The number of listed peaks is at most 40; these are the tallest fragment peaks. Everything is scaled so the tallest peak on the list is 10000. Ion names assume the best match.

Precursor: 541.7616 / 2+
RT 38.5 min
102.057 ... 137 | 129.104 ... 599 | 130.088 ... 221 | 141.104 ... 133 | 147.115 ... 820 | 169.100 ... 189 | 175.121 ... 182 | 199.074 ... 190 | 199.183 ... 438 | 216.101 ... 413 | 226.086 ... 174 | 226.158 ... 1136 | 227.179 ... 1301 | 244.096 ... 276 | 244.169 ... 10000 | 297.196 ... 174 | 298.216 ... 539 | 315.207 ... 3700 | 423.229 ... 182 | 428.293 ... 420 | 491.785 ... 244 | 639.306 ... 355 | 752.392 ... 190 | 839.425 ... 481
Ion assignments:
- y1, 147.115
- y3, 423.229
- y5, 639.306
- y6, 752.392
- y7, 839.425
- b2, 244.096
- y1-H2O, 129.104
- y1-NH3, 130.088
- b2-H2O, 226.086
- a2, 216.101
- imm. E, 102.057
Matches:
1) NESLSEFEK [0.90]
PTMs: none
Formula: C46H71N11O19
Error: +14.7 ppm
Matched intensity: 17%
Measured neutral mass: 1081.509 Da
Order not shown by the fragments: N1-E2, S5-E6, F7-E8

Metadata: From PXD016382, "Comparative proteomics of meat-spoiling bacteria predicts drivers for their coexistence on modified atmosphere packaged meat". The sample: material: bacterial cells; medium: meat simulation medium; time: exponential growth phase. The peptides come from proteins digested with trypsin. Instrument used: Q Exactive HF-X. Fragmentation used: HCD.